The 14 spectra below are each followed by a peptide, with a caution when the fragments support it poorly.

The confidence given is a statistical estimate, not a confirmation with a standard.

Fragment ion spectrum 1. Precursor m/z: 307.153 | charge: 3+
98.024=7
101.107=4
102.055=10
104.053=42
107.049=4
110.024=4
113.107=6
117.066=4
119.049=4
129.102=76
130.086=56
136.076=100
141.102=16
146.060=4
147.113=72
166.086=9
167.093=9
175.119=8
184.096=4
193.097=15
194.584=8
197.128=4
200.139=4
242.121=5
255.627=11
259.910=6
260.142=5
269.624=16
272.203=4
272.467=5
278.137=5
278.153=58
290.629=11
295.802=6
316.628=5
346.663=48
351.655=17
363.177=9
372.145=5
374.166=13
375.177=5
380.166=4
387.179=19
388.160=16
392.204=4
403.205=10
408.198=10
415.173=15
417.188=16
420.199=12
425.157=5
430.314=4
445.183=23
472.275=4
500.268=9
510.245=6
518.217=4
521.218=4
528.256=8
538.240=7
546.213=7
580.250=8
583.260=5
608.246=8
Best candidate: NIH(cam)GYMK 70%
Marked peaks: 101.107 is immonium K, 104.053 is immonium M, 129.102 is y1-H2O, 130.086 is y1-NH3, 136.076 is immonium Y, 147.113 is y1, 200.139 is a2, 260.142 is y2-H2O, 278.153 is y2, 346.663 is y5(2+), 403.205 is y6(2+), 415.173 is internal-H(cam)GY, 528.256 is internal-IH(cam)GY, 546.213 is internal-H(cam)GYM

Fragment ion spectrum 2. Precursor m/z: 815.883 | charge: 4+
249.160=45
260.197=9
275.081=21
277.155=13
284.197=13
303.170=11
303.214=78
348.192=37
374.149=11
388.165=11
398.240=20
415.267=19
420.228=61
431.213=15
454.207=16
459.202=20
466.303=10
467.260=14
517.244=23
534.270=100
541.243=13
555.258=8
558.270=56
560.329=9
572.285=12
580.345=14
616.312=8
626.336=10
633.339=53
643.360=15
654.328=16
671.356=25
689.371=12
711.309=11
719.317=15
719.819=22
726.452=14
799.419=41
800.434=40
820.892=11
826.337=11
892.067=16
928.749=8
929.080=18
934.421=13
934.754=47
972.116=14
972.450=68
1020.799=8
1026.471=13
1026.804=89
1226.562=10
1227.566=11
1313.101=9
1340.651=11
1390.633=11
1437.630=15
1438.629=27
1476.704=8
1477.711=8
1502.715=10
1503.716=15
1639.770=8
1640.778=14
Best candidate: ALYLQQRPEDETELHPTLNADDQEC(triox)KR 40%
Marked peaks: 303.214 is y2, 348.192 is b3, 454.207 is y3, 711.309 is y5, 719.317 is y12(2+), 719.819 is y12(2+) iso1, 826.337 is y6, 1437.630 is y12

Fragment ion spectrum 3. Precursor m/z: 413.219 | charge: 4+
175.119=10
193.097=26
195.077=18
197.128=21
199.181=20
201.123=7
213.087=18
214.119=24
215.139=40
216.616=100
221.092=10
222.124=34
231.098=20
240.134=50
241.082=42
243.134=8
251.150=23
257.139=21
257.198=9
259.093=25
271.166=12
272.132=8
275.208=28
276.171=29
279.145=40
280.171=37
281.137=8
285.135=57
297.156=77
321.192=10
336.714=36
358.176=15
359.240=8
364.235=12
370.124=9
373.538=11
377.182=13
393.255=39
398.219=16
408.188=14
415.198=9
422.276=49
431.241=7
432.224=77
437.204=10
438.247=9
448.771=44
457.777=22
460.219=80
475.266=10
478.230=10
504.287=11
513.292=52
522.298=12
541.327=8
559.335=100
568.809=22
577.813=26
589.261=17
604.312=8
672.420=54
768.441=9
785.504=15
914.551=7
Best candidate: Q(deam)KGYEEEIIHFKK 98%
Calculated monoisotopic mass: 1648.8461 Da
Marked peaks: 193.097 is internal-GY-CO, 215.139 is internal-EI-CO, 221.092 is internal-GY, 231.098 is internal-EE-CO, 240.134 is b2-H2O, 241.082 is internal-EE-H2O, 243.134 is internal-EI, 251.150 is internal-IH, 257.139 is internal-HF-CO, 257.198 is y2-H2O, 259.093 is internal-EE, 275.208 is y2, 276.171 is internal-FK, 280.171 is y4(2+), 285.135 is internal-HF, 297.156 is b3-H2O, 336.714 is y5(2+), 364.235 is internal-IIH, 393.255 is y6(2+), 398.219 is internal-IHF, 422.276 is y3, 448.771 is y7-H2O(2+), 457.777 is y7(2+), 460.219 is b4-H2O, 478.230 is b4, 513.292 is y8-H2O(2+), 522.298 is y8(2+), 541.327 is y4-H2O, 559.335 is y4, 577.813 is y9-H2O(2+), 589.261 is b5-H2O, 672.420 is y5, 785.504 is y6, 914.551 is y7

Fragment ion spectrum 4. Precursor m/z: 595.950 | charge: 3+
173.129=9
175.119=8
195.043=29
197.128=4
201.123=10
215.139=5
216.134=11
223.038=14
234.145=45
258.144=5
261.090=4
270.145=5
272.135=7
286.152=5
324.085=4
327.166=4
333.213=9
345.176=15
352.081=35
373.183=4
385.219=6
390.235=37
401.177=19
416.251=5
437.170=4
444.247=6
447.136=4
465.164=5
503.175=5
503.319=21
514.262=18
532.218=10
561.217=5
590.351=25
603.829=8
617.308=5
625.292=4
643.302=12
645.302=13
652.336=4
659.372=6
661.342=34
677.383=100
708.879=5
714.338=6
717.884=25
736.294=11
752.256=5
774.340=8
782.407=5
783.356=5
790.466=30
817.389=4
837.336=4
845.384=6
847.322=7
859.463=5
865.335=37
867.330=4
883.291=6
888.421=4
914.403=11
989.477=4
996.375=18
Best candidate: C(triox)AEIDREMISSLGVSK 85%
Calculated monoisotopic mass: 1784.8285 Da
Marked peaks: 173.129 is internal-IS-CO, 195.043 is a2, 201.123 is internal-IS, 216.134 is y2-H2O, 223.038 is b2, 234.145 is y2, 258.144 is internal-SLG, 261.090 is internal-EM, 272.135 is internal-DR, 286.152 is internal-RE, 324.085 is a3, 333.213 is y3, 345.176 is internal-SSLG, 352.081 is b3, 385.219 is internal-IDR, 390.235 is y4, 401.177 is internal-DRE, 437.170 is a4, 465.164 is b4, 503.319 is y5, 514.262 is internal-EIDR, 532.218 is internal-DREM, 590.351 is y6, 603.829 is y11(2+), 652.336 is y12-H2O(2+), 659.372 is y7-H2O, 661.342 is y12(2+), 677.383 is y7, 708.879 is y13-H2O(2+), 717.884 is y13(2+), 736.294 is b6, 782.407 is y14(2+), 790.466 is y8, 837.336 is a7, 847.322 is b7-H2O, 865.335 is b7, 996.375 is b8

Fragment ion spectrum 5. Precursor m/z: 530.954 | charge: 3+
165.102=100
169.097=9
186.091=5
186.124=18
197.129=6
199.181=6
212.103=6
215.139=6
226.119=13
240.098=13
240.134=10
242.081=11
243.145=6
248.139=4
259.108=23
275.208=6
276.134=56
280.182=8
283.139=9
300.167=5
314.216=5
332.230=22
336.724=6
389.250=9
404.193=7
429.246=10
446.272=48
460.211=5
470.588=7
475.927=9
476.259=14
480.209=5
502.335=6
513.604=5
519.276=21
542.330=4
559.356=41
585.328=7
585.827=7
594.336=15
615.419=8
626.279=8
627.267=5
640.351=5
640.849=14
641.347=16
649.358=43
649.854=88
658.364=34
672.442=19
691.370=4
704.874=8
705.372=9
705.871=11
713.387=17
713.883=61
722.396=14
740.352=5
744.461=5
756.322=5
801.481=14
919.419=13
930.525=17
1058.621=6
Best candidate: FQQEKEELINK(cam)K 55% / FQQEKEELINKK(cam) 15%
Marked peaks, taking the likeliest candidate: 248.139 is a2, 259.108 is b2-NH3, 276.134 is b2, 280.182 is y4(2+), 300.167 is internal-NK(cam), 314.216 is y2-H2O, 332.230 is y2, 336.724 is y5(2+), 404.193 is b3, 429.246 is y3-NH3, 446.272 is y3, 460.211 is b7(2+), 542.330 is y4-NH3, 559.356 is y4, 585.328 is y9-H2O(2+), 585.827 is y9-NH3(2+), 594.336 is y9(2+), 649.358 is y10-H2O(2+), 649.854 is y10-NH3(2+), 658.364 is y10(2+), 672.442 is y5, 713.387 is y11-H2O(2+), 722.396 is y11(2+), 801.481 is y6, 919.419 is b7, 930.525 is y7, 1058.621 is y8

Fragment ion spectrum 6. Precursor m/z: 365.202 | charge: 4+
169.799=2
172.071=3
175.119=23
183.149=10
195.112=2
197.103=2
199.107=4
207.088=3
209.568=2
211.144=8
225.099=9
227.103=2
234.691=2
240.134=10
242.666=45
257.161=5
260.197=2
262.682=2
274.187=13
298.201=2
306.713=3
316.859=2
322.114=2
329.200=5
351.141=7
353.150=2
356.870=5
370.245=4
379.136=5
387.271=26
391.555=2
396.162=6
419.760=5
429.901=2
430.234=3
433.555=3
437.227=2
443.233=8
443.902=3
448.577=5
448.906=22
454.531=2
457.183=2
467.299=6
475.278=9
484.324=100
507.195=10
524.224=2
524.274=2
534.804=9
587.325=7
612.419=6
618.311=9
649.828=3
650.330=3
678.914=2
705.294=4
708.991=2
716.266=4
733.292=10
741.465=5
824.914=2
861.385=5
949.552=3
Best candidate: LGNSHQ(-nh3)PEKPLVR 70%
Marked peaks: 172.071 is internal-GN, 175.119 is y1, 183.149 is internal-PL-CO, 197.103 is internal-SH-CO, 199.107 is internal-PE-CO, 207.088 is internal-SH-H2O, 211.144 is internal-PL, 225.099 is internal-SH, 227.103 is internal-PE, 242.666 is y4(2+), 257.161 is a3, 274.187 is y2, 298.201 is y5-NH3(2+), 306.713 is y5(2+), 370.245 is y3-NH3, 387.271 is y3, 396.162 is internal-GNSH, 419.760 is y7(2+), 429.901 is y11(3+), 430.234 is y11(3+) iso1, 448.906 is y12(3+), 467.299 is y4-NH3, 475.278 is y8(2+), 484.324 is y4, 534.804 is y9-H2O(2+), 587.325 is y10(2+), 612.419 is y5, 741.465 is y6, 949.552 is y8

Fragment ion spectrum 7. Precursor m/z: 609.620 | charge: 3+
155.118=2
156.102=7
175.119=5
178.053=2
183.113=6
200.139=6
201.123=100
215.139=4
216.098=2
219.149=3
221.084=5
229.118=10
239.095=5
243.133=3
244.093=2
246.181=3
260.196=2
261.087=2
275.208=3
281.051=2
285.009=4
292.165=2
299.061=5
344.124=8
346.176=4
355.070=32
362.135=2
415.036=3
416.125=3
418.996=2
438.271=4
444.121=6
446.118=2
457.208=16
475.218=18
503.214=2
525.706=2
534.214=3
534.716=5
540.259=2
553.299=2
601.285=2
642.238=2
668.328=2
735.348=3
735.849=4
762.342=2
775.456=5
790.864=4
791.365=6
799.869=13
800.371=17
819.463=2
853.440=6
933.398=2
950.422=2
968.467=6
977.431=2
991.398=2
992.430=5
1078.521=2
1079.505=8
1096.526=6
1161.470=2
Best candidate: DIEN(-nh3)YIQDGKDDYKK 70%
Marked peaks: 201.123 is a2, 215.139 is internal-IE-CO, 216.098 is internal-QD-CO, 229.118 is b2, 243.133 is internal-IE, 244.093 is internal-QD, 261.087 is internal-N(-nh3)Y, 275.208 is y2, 292.165 is internal-YK, 438.271 is y3, 503.214 is internal-IEN(-nh3)Y, 540.259 is y9-NH3(2+), 553.299 is y4, 668.328 is y5, 735.348 is y12(2+), 735.849 is y12(2+) iso1, 790.864 is y13-H2O(2+), 791.365 is y13-H2O(2+) iso1, 799.869 is y13(2+), 800.371 is y13(2+) iso1, 853.440 is y7, 968.467 is y8, 1078.521 is y9-H2O, 1079.505 is y9-NH3, 1096.526 is y9

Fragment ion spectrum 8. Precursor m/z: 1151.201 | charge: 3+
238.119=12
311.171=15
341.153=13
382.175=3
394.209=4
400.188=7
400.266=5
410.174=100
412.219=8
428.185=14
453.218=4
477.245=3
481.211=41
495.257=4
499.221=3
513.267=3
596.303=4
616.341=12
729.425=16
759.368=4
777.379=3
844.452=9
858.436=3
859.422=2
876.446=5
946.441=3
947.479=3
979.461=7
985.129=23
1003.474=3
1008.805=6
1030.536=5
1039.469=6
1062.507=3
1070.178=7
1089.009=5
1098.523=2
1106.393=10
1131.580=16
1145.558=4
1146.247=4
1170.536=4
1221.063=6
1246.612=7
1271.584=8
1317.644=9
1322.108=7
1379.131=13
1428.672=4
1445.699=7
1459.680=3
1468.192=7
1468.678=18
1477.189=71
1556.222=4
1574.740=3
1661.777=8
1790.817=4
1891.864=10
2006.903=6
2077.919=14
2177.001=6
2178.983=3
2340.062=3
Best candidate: not identified

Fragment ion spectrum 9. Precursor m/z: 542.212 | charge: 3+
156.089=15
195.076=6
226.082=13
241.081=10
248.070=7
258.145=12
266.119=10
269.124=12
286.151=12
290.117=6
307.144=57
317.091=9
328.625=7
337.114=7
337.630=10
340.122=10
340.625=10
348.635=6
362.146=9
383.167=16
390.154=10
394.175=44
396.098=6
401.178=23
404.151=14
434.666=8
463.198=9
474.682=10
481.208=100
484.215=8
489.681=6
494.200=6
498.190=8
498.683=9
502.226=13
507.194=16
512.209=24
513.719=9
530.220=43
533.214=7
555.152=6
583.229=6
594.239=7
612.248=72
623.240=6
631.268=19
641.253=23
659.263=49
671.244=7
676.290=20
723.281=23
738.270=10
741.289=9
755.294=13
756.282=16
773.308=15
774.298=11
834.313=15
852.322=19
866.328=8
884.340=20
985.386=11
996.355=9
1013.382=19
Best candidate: ERDEENQ(-nh3)EMSSC(cam)K 70%
Marked peaks: 226.082 is internal-NQ(-nh3), 241.081 is internal-Q(-nh3)E, 248.070 is internal-SC(cam), 269.124 is b2-NH3, 286.151 is b2, 290.117 is y2-NH3, 307.144 is y2, 362.146 is y6-H2O(2+), 383.167 is b3-H2O, 394.175 is y3, 401.178 is b3, 463.198 is y4-H2O, 474.682 is y8-H2O(2+), 481.208 is y4, 498.190 is b8-H2O(2+), 498.683 is b8-NH3(2+), 502.226 is a4, 507.194 is b8(2+), 512.209 is b4-H2O, 530.220 is b4, 594.239 is y5-H2O, 612.248 is y5, 631.268 is a5, 641.253 is b5-H2O, 659.263 is b5, 723.281 is y6-H2O, 741.289 is y6, 755.294 is b6-H2O, 756.282 is b6-NH3, 773.308 is b6, 834.313 is y7-H2O, 852.322 is y7, 866.328 is b7-H2O, 884.340 is b7, 985.386 is a8, 996.355 is b8-NH3, 1013.382 is b8

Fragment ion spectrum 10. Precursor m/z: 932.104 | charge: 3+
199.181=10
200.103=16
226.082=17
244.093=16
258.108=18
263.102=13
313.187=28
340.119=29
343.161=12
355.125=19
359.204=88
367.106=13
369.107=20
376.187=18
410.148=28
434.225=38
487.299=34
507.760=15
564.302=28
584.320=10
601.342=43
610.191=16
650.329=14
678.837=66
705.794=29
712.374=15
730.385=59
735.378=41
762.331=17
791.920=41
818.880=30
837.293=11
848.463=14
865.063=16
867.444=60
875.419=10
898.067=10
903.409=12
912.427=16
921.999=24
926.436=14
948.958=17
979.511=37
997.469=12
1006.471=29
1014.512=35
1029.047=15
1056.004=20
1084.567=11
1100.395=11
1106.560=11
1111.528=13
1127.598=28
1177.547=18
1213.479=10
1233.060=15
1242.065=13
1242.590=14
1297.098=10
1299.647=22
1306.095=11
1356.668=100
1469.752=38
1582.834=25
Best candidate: LAQENEVDFILLGGDLFHENKPSR and an iron(III) ion in place of three protons (+52.911 Da), position not fixed by the fragments 90%
Marked peaks: 200.103 is internal-AQ, 226.082 is internal-NE-H2O, 244.093 is internal-NE, 263.102 is internal-DF, 313.187 is b3, 343.161 is internal-NEV, 359.204 is y3, 376.187 is internal-DFI, 434.225 is y7(2+), 487.299 is y4, 507.760 is y8(2+), 564.302 is y9(2+), 584.320 is y5-NH3, 601.342 is y5, 650.329 is y11(2+), 678.837 is y12(2+), 712.374 is y6-H2O, 730.385 is y6, 735.378 is y13(2+), 791.920 is y14(2+), 837.293 is b7, 848.463 is y15(2+), 867.444 is y7, 921.999 is y16(2+), 926.436 is p-NH3(3+), 979.511 is y17(2+), 1014.512 is y8, 1029.047 is y18(2+), 1084.567 is y19-H2O(2+), 1127.598 is y9, 1233.060 is y21-NH3(2+), 1299.647 is y11, 1356.668 is y12, 1469.752 is y13, 1582.834 is y14

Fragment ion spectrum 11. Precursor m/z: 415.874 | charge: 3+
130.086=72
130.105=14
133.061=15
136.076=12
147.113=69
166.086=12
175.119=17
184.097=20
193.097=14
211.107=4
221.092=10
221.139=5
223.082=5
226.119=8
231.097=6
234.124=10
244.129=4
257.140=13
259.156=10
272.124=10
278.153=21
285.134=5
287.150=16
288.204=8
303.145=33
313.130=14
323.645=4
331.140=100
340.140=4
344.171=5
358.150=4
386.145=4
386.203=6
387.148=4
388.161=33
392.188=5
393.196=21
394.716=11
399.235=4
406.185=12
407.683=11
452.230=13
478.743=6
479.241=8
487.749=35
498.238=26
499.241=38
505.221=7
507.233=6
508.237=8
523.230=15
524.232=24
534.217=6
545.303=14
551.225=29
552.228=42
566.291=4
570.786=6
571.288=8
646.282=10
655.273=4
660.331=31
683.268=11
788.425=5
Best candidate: DK(fo)ADKDEQIR 90%
Calculated monoisotopic mass: 1244.5997 Da
Marked peaks: 175.119 is y1, 244.129 is a2, 272.124 is b2, 285.134 is b5-NH3(2+), 288.204 is y2, 386.203 is y6-NH3(2+), 394.716 is y6(2+), 399.235 is y3-NH3, 452.230 is y7(2+), 478.743 is y8-H2O(2+), 479.241 is y8-NH3(2+), 487.749 is y8(2+), 545.303 is y4, 660.331 is y5, 788.425 is y6

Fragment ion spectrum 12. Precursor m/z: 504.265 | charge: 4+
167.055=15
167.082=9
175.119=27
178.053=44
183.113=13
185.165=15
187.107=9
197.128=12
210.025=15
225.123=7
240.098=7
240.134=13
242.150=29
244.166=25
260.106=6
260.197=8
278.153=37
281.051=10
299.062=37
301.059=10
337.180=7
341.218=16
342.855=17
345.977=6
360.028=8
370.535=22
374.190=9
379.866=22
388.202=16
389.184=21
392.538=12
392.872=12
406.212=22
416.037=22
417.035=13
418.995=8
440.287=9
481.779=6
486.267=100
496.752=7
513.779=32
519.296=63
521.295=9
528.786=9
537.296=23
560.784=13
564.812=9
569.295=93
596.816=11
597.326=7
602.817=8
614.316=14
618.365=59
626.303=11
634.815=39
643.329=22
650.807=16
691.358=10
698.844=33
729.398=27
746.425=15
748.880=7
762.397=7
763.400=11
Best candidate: KQHLK(cam)EMGQMQVLQMK 15% / KQH(cam)LKEMGQMQVLQMK 10% / KQHLKEM(cam)GQMQVLQMK 5%
Marked peaks, taking the likeliest candidate: 240.134 is b2-NH3, 278.153 is y2, 337.180 is b8(3+), 341.218 is internal-QVL, 379.866 is b9(3+), 388.202 is y3-H2O, 389.184 is y3-NH3, 406.212 is y3, 496.752 is b8-NH3(2+), 519.296 is y4, 560.784 is b9-NH3(2+), 569.295 is b9(2+), 618.365 is y5, 626.303 is b10-NH3(2+), 634.815 is b10(2+), 698.844 is b11(2+), 729.398 is y6-NH3, 746.425 is y6

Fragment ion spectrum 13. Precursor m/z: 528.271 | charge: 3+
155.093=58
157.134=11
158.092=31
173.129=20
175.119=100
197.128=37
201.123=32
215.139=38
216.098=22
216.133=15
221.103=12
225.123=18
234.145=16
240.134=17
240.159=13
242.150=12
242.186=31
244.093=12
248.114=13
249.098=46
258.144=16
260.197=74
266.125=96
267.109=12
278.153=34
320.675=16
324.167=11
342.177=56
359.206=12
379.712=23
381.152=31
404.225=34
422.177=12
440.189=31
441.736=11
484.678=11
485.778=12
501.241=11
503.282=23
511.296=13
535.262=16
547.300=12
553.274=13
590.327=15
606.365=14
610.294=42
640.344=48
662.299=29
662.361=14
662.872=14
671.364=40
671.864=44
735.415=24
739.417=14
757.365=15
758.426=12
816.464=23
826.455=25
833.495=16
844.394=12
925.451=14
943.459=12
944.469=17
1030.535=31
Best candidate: HQSSIGFSVHQN(deam)LK 90% / HQSSIGFSVHQ(deam)NLK 5%
Calculated monoisotopic mass: 1581.7900 Da
Marked peaks, taking the likeliest candidate: 240.134 is internal-SIG-H2O, 242.186 is y2-H2O, 248.114 is b2-H2O, 249.098 is b2-NH3, 258.144 is internal-SIG, 260.197 is y2, 266.125 is b2, 320.675 is y5(2+), 324.167 is internal-SVH, 381.152 is internal-HQN(deam), 422.177 is b4-H2O, 440.189 is b4, 503.282 is y4, 535.262 is b5-H2O, 553.274 is b5, 610.294 is b6, 640.344 is y5, 739.417 is y6, 757.365 is b7, 844.394 is b8, 925.451 is b9-H2O, 943.459 is b9, 1030.535 is y9

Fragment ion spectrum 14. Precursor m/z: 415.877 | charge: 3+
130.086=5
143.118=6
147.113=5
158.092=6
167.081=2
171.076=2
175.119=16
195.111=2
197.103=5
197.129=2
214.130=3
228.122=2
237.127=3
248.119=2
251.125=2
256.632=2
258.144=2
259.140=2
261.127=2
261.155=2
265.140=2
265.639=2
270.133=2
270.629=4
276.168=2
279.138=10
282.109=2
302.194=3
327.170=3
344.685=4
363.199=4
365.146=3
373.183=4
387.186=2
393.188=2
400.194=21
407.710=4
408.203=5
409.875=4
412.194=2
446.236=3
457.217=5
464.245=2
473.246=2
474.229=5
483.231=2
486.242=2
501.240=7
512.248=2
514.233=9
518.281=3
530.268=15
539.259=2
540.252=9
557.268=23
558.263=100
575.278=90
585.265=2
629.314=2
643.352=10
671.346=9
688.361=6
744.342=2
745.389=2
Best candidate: GRADTGLE(-h2o)TSTR 80% / GRADTGLET(-h2o)STR 10%
Marked peaks, taking the likeliest candidate: 158.092 is y1-NH3, 175.119 is y1, 197.103 is b2-NH3, 214.130 is b2, 251.125 is b5(2+), 259.140 is y2-NH3, 270.629 is b6-H2O(2+), 276.168 is y2, 279.138 is y5-H2O(2+), 327.170 is b7-H2O(2+), 344.685 is y6(2+), 363.199 is y3, 387.186 is internal-DTGL, 400.194 is b4, 409.875 is p-H2O(3+), 446.236 is y4-H2O, 464.245 is y4, 473.246 is a5, 483.231 is b5-H2O, 501.240 is b5, 530.268 is a6, 540.252 is b6-H2O, 557.268 is y5-H2O, 558.263 is b6, 575.278 is y5, 643.352 is a7, 671.346 is b7, 688.361 is y6, 745.389 is y7

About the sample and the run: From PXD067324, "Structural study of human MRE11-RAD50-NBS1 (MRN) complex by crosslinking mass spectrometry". Species of origin: Homo sapiens. Proteolytic enzyme: trypsin. The measurements were made on Orbitrap Exploris 480. Peaks come from MaxQuant's processed lists, in which most multiply charged fragments are given as 1+.